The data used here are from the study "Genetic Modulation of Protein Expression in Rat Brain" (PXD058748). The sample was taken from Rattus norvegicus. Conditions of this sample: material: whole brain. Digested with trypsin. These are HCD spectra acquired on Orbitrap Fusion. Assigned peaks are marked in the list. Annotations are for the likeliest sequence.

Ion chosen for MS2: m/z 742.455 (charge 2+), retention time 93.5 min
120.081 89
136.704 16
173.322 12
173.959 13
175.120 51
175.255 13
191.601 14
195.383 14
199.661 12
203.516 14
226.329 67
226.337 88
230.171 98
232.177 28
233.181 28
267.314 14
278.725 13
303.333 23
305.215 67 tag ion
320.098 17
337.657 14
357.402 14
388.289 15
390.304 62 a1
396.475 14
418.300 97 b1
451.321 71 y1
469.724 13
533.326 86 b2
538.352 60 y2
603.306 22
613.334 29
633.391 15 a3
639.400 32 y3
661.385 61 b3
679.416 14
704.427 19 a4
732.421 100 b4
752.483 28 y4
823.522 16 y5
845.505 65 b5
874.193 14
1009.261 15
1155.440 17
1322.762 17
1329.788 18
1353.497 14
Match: [+304.2071]-IDQALTSK[+304.2071]
Probability correct: 0.99
PTMs: a TMTpro tag on the N-terminus and a TMTpro tag on K8; Elemental formula: C53[13C]14H116N12[15N]4O20; Theoretical neutral mass: 1482.8903 Da; Matched intensity: 48%; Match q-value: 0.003; Protein: RNA polymerase II-associated protein 3 (Rpap3, Q68FQ7); Measured neutral mass: 1482.895 Da; Residues the ladder does not order: none